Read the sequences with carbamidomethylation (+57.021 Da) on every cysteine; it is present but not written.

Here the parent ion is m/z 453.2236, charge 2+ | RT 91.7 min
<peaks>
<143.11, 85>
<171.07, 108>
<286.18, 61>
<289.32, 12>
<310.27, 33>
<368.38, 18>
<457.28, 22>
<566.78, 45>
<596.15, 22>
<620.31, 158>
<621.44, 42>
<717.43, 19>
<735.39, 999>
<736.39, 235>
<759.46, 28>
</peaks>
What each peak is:
310.27,y2 +YK
457.28,y3 +F
620.31,y4 +Y
735.39,y5 +D
171.07,b2 +GL
286.18,b3 +D
759.46,b6 +YFY
717.43,y5-H2O
143.11,a2
621.44,y4 isotope
736.39,y5 isotope
Plausible peptides:
  GLDYFYK: near certain
Mods: none | Chemical formula: C45H60N8O12 | Theoretical neutral mass: 904.4331 Da | Matched intensity: 95% | Bonds covered: 5 of 6 | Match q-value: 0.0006 | Species: Bdellovibrio bacteriovorus | Precursor neutral mass: 904.433 Da

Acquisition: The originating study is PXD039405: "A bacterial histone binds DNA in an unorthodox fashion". The sample: organism: Bdellovibrio bacteriovorus; material: cells; extract: sucrose gradient top fraction (soluble cytosolic proteins); method: LTQ Orbitrap Velos, CID, 120 min stepped gradient. The digesting enzyme was trypsin. Note that fragmentation was by CID. Fragment tolerance: 0.5 m/z.